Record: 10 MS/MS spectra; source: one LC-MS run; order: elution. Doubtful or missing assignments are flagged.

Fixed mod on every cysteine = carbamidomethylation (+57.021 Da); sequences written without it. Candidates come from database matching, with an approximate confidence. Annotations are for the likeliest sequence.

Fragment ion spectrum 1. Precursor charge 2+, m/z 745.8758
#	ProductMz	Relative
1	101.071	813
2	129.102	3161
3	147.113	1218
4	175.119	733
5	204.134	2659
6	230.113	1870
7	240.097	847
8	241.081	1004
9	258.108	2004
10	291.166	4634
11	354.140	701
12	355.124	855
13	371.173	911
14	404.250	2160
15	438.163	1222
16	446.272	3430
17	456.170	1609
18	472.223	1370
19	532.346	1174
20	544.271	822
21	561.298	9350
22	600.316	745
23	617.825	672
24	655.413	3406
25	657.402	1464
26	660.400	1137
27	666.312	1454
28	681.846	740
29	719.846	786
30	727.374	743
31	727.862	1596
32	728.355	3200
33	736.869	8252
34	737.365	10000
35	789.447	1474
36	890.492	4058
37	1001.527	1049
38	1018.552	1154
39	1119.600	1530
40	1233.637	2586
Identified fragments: a(1)+ = 101.071 | y(1)-H2O+ = 129.102 | y(1)+ = 147.113 | y(2)+ = 204.134 | a(2)+ = 230.113 | b(2)-H2O+ = 240.097 | b(2)-NH3+ = 241.081 | b(2)+ = 258.108 | y(3)+ = 291.166 | b(3)-H2O+ = 354.140 | b(3)-NH3+ = 355.124 | y(4)+ = 404.250 | b(4)-NH3+ = 456.170 | y(5)+ = 532.346 | y(6)+ = 660.400 | y(12)++ = 681.846 | parent-H2O++ = 736.869 | parent-NH3++ = 737.365 | y(7)+ = 789.447 | y(8)+ = 890.492 | y(9)-NH3+ = 1001.527 | y(9)+ = 1018.552 | y(10)+ = 1119.600 | y(11)+ = 1233.637
ID: QENTQTEQKLSGK
P(correct): 99%
Calculated mass: 1489.7372 Da
Cleavages seen: 12 of 12
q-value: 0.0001

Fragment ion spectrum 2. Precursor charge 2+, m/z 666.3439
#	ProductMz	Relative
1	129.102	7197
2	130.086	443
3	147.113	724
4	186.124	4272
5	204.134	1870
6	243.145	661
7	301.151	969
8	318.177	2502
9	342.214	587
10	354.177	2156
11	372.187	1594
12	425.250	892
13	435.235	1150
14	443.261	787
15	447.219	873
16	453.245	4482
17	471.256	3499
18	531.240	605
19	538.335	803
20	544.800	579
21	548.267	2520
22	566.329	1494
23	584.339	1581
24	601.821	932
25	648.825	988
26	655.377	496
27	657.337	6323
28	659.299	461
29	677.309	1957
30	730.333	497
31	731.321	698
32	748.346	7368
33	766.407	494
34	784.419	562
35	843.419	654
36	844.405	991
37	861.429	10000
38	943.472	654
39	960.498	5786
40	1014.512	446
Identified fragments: y(1)-H2O+ = 129.102 | y(1)-NH3+ = 130.086 | y(1)+ = 147.113 | y(2)-H2O+ = 186.124 | y(2)+ = 204.134 | internal GGK = 243.145 | y(3)-NH3+ = 301.151 | y(3)+ = 318.177 | internal GGKV = 342.214 | b(4)-H2O+ = 354.177 | b(4)+ = 372.187 | a(5)+ = 443.261 | y(4)+ = 447.219 | b(5)-H2O+ = 453.245 | b(5)+ = 471.256 | y(5)-NH3+ = 531.240 | y(10)++ = 544.800 | y(5)+ = 548.267 | b(6)-H2O+ = 566.329 | b(6)+ = 584.339 | y(12)++ = 601.821 | b(7)+ = 655.377 | parent-H2O++ = 657.337 | y(6)-H2O+ = 659.299 | y(6)+ = 677.309 | y(7)-H2O+ = 730.333 | y(7)-NH3+ = 731.321 | y(7)+ = 748.346 | b(8)-H2O+ = 766.407 | b(8)+ = 784.419 | y(8)-H2O+ = 843.419 | y(8)-NH3+ = 844.405 | y(8)+ = 861.429 | y(9)-NH3+ = 943.472 | y(9)+ = 960.498 | b(10)+ = 1014.512
ID: EGGKVIAETENGK
P(correct): 99%
Calculated mass: 1330.6729 Da
Cleavages seen: 11 of 12
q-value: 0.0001

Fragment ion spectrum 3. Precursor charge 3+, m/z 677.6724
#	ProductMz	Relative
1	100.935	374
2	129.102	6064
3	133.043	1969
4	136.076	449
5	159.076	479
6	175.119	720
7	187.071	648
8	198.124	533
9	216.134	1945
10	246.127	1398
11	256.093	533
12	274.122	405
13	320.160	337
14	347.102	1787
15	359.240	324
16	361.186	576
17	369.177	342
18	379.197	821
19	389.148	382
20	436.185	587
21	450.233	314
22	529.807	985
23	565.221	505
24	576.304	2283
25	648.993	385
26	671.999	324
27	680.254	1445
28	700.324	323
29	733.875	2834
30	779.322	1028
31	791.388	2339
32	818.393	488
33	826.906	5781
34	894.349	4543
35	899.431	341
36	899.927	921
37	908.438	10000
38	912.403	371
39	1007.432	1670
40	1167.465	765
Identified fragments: Imm-Y = 136.076 | internal AD-CO = 159.076 | y(1)+ = 175.119 | internal AD = 187.071 | b(2)-H2O+ = 198.124 | b(2)+ = 216.134 | y(3)+ = 359.240 | b(3)-H2O+ = 361.186 | b(3)+ = 379.197 | b(4)+ = 450.233 | y(10)++ = 576.304 | parent-NH3+++ = 671.999 | y(13)++ = 733.875 | y(14)++ = 791.388 | y(15)-NH3++ = 818.393 | y(15)++ = 826.906 | y(16)-H2O++ = 899.431 | y(16)-NH3++ = 899.927 | y(16)++ = 908.438
ID: SKYADLSDAANRNHEALR
P(correct): 90%
Calculated mass: 2029.9930 Da
Cleavages seen: 7 of 17
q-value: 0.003

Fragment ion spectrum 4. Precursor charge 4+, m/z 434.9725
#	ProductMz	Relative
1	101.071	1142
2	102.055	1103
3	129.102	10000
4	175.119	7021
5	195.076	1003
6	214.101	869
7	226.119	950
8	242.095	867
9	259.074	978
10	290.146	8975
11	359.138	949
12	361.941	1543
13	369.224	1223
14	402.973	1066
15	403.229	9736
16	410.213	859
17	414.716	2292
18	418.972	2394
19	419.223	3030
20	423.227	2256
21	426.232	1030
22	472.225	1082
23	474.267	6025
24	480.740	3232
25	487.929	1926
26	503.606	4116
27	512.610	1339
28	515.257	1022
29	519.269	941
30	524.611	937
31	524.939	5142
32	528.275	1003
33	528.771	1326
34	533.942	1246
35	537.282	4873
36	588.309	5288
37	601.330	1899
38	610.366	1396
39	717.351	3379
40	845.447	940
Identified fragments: Imm-Q = 101.071 | Imm-E = 102.055 | y(1)+ = 175.119 | b(2)-NH3+ = 259.074 | y(2)+ = 290.146 | b(3)-CH4SO+ = 359.138 | y(3)+ = 403.229 | y(7)-NH3++ = 414.716 | parent-CH4SO++++ = 418.972 | parent-CH4SO++++ iso1 = 419.223 | y(7)++ = 423.227 | y(8)-NH3++ = 472.225 | y(4)+ = 474.267 | y(8)++ = 480.740 | y(12)+++ = 487.929 | y(9)-H2O++ = 528.275 | y(9)-NH3++ = 528.771 | y(9)++ = 537.282 | y(5)+ = 588.309 | y(10)++ = 601.330 | y(6)+ = 717.351 | y(7)+ = 845.447
ID: M(ox)QM(ox)LKLDKENAIDR
P(correct): 50%
Lower-ranked matches: M(ox)QM(ox)LKLDKENALDR (50%)
Leucine and isoleucine cannot be told apart here.

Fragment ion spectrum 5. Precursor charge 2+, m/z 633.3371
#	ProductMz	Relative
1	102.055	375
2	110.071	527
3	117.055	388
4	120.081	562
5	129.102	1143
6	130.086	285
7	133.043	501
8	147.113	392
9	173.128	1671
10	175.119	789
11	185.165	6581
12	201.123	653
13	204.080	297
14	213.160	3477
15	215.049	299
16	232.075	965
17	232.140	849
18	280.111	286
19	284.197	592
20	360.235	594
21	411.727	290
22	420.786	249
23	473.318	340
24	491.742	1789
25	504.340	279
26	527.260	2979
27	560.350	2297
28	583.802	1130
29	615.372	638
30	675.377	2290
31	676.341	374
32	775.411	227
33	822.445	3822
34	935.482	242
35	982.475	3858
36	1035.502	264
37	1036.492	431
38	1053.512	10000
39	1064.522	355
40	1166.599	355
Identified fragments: Imm-F = 120.081 | Imm-C(cam) = 133.043 | internal SL-CO = 173.128 | y(1)+ = 175.119 | a(2)+ = 185.165 | internal SL = 201.123 | internal AC-CO = 204.080 | b(2)+ = 213.160 | internal AC = 232.075 | y(2)+ = 232.140 | b(3)+ = 284.197 | y(3)+ = 360.235 | y(7)++ = 411.727 | y(4)+ = 473.318 | y(8)++ = 491.742 | y(9)++ = 527.260 | y(5)+ = 560.350 | y(10)++ = 583.802 | y(6)+ = 675.377 | y(7)+ = 822.445 | y(8)+ = 982.475 | y(9)-H2O+ = 1035.502 | y(9)-NH3+ = 1036.492 | y(9)+ = 1053.512 | y(10)+ = 1166.599
ID: VIACFDSLKGR
P(correct): 99%
Calculated mass: 1264.6598 Da
Cleavages seen: 10 of 10
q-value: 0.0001

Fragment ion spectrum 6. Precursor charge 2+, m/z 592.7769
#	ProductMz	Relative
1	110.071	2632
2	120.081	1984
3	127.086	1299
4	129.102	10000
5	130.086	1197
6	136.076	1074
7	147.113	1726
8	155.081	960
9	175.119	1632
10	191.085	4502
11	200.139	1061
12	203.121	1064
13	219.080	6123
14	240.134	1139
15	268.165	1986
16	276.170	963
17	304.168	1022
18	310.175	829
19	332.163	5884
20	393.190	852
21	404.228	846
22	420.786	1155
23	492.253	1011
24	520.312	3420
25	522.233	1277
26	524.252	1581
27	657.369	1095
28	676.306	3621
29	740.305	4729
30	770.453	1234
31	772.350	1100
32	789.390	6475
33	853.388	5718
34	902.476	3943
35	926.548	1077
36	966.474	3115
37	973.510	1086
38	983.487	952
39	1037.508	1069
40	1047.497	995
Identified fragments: b(2)-CH4SO+ = 155.081 | y(1)+ = 175.119 | a(2)+ = 191.085 | b(2)+ = 219.080 | b(3)-CH4SO+ = 268.165 | a(3)+ = 304.168 | b(3)+ = 332.163 | y(3)+ = 393.190 | y(4)+ = 522.233 | y(6)-CH4SO+ = 676.306 | y(6)+ = 740.305 | y(7)-CH4SO+ = 789.390 | y(7)+ = 853.388 | y(8)-CH4SO+ = 902.476 | y(8)+ = 966.474 | y(9)-CH4SO+ = 973.510 | y(9)+ = 1037.508
ID: M(ox)ALLM(ox)AEMSR
P(correct): 99%
Calculated mass: 1183.5399 Da
Cleavages seen: 7 of 9
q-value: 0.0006
Probably co-isolated: FKQVSDM(ox)GVIHPLYK [z=3] - y(1)+ = 147.113 | b(2)+ = 276.170 | y(2)+ = 310.175 | b(3)+ = 404.228 | y(4)+ = 520.312 | y(5)+ = 657.369 | y(6)+ = 770.453 | y(8)+ = 926.548

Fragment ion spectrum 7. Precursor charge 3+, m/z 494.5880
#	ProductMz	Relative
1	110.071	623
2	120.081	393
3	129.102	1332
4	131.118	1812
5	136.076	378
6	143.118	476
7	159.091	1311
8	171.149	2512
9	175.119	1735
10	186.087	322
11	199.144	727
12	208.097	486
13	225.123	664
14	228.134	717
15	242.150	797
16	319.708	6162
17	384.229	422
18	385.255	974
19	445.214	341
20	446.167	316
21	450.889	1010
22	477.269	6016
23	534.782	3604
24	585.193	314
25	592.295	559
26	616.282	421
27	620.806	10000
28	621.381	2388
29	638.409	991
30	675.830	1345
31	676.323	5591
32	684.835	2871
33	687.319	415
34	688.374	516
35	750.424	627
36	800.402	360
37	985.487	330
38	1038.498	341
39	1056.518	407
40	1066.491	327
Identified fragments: Imm-W = 159.091 | y(1)+ = 175.119 | internal QG = 186.087 | b(2)-NH3+ = 225.123 | b(2)+ = 242.150 | y(5)++ = 319.708 | y(6)++ = 384.229 | y(3)+ = 385.255 | y(7)++ = 477.269 | y(8)++ = 534.782 | y(9)++ = 592.295 | y(10)++ = 620.806 | y(5)-NH3+ = 621.381 | y(5)+ = 638.409 | y(11)-H2O++ = 675.830 | y(11)-NH3++ = 676.323 | y(11)++ = 684.835 | y(6)-NH3+ = 750.424
ID: IQGDDWEPRPLR
P(correct): 99%
Calculated mass: 1480.7423 Da
Cleavages seen: 9 of 11
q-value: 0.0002

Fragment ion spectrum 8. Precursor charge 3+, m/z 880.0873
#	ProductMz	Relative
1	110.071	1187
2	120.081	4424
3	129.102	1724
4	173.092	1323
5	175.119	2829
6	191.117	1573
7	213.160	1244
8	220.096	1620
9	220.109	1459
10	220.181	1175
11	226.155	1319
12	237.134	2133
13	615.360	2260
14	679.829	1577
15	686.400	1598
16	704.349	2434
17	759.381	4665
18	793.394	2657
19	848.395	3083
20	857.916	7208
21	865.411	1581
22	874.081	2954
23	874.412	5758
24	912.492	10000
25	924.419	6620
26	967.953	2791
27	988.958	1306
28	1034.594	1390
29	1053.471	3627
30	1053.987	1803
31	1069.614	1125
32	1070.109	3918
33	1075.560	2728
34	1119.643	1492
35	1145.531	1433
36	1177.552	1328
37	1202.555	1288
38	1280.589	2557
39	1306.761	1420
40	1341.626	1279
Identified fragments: Imm-F = 120.081 | y(1)+ = 175.119 | a(2)+ = 191.117 | y(12)++ = 679.829 | y(6)+ = 704.349 | y(14)++ = 793.394 | y(15)++ = 857.916 | parent-H2O+++ = 874.081 | parent-NH3+++ = 874.412 | b(8)+ = 924.419 | b(17)++ = 967.953 | y(17)++ = 988.958 | b(9)+ = 1053.471 | b(11)+ = 1280.589 | y(12)-NH3+ = 1341.626
ID: AFTGREFDELNPSAQRDACLNAR
P(correct): 90%
Calculated mass: 2637.2354 Da
Cleavages seen: 6 of 22
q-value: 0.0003

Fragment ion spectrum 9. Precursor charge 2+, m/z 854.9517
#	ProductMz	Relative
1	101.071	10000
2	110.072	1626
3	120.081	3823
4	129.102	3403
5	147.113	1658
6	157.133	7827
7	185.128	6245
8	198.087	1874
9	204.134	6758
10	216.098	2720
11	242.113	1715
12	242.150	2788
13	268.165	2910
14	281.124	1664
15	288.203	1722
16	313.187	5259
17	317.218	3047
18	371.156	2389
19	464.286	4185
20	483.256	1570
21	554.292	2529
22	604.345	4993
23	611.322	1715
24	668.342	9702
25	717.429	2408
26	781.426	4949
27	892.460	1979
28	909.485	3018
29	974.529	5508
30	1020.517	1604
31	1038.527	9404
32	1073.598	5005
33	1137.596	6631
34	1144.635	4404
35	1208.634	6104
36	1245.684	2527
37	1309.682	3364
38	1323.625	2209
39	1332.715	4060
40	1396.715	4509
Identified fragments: Imm-Q = 101.071 | Imm-F = 120.081 | y(1)-H2O+ = 129.102 | y(1)+ = 147.113 | a(2)+ = 157.133 | b(2)+ = 185.128 | internal QS-H2O = 198.087 | y(2)+ = 204.134 | internal QS = 216.098 | internal LQ = 242.150 | b(3)+ = 313.187 | y(3)+ = 317.218 | y(4)+ = 464.286 | b(5)-H2O+ = 483.256 | b(6)-H2O+ = 554.292 | y(6)-CH4SO+ = 604.345 | y(5)+ = 611.322 | y(6)+ = 668.342 | y(7)-CH4SO+ = 717.429 | y(7)+ = 781.426 | y(8)-NH3+ = 892.460 | y(8)+ = 909.485 | y(9)-CH4SO+ = 974.529 | y(9)-H2O+ = 1020.517 | y(9)+ = 1038.527 | y(10)-CH4SO+ = 1073.598 | y(10)+ = 1137.596 | y(11)-CH4SO+ = 1144.635 | y(11)+ = 1208.634 | y(12)-CH4SO+ = 1245.684 | y(12)+ = 1309.682 | y(13)-CH4SO+ = 1332.715 | y(13)+ = 1396.715
ID: ALQSTAVEQIGM(ox)FLGK
P(correct): 99%
Calculated mass: 1707.8866 Da
Cleavages seen: 14 of 15
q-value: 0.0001

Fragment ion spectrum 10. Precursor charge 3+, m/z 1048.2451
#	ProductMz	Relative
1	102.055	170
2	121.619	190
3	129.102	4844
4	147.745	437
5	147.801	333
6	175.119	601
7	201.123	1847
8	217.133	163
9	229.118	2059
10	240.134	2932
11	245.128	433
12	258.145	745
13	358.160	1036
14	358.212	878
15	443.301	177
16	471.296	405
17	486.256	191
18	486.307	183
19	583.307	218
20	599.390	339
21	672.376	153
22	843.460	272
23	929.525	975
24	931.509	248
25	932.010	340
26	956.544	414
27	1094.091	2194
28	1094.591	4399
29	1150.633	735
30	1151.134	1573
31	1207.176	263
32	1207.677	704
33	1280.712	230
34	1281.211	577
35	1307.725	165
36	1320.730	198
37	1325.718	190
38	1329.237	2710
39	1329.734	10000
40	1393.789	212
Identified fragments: Imm-E = 102.055 | y(1)+ = 175.119 | a(2)+ = 201.123 | b(2)+ = 229.118 | internal GTV-H2O = 240.134 | internal GTV = 258.145 | b(3)+ = 358.160 | internal PFL = 358.212 | internal PFLL = 471.296 | b(4)+ = 486.256 | internal KPFL = 486.307 | b(5)+ = 583.307 | b(7)+ = 843.460 | y(18)++ = 931.509 | y(18)++ iso1 = 932.010 | b(8)+ = 956.544 | y(21)++ = 1094.091 | y(21)++ iso1 = 1094.591 | y(22)++ = 1150.633 | y(22)++ iso1 = 1151.134 | y(23)++ = 1207.176 | y(23)++ iso1 = 1207.677 | y(24)++ = 1280.712 | y(24)++ iso1 = 1281.211 | y(25)-NH3++ = 1320.730 | y(13)-NH3+ = 1325.718 | y(25)++ = 1329.237
ID: DLEKPFLLPVEAVYSVPGRGTVVTGTLER
P(correct): 90%
Calculated mass: 3141.7074 Da
Cleavages seen: 9 of 28
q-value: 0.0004

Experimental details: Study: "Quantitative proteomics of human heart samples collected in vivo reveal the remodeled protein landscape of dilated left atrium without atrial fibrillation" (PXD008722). Species of origin: Homo sapiens. The sample: material: right atrium biopsy; clinical group: mitral valve regurgitation; fraction: 5. Protease used: trypsin. Spectra were acquired by HCD fragmentation; the instrument was Q Exactive.